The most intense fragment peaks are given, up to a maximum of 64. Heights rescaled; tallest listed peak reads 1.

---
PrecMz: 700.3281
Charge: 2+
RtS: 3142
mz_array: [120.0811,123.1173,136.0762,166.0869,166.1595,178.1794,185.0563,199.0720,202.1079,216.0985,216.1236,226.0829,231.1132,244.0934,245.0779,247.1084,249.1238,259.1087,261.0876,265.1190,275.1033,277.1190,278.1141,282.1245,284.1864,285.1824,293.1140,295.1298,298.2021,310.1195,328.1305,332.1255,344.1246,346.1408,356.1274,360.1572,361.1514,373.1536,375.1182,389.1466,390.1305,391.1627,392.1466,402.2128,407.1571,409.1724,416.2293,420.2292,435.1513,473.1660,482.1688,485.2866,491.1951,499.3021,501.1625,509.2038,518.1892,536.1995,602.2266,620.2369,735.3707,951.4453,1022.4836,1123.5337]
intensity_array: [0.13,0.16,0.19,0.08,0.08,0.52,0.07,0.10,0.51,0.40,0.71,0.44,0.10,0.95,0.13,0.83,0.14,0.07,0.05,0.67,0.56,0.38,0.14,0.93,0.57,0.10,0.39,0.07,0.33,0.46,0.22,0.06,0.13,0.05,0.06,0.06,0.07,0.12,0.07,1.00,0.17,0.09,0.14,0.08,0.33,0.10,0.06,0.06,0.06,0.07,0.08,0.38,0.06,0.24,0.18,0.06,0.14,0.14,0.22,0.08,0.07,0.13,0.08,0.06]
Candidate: EFTASESEVC(cam)IK [fairly high, 90%]
Explained intensity: 8%
Cleavages seen: 5 of 11
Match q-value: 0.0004
Stretches of unproven order: E1-F2, S5-E6, S7-V9, C10-K12
Ion assignments:
| m/z | ion |
|---|---|
| 277.1190 | b2 |
| 249.1238 | a2 |
| 120.0811 | imm F |
| 951.4453 | y8 |
| 1022.4836 | y9 |
| 735.3707 | y6 |
| 259.1087 | b2-H2O |
| 420.2292 | y3 |
| 1123.5337 | y10 |
| 360.1572 | b3-H2O |

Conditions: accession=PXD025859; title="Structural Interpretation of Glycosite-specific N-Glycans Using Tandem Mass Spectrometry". The sample was digested using trypsin. Mass spectrometer: Orbitrap Fusion Lumos. Fragmentation method: HCD.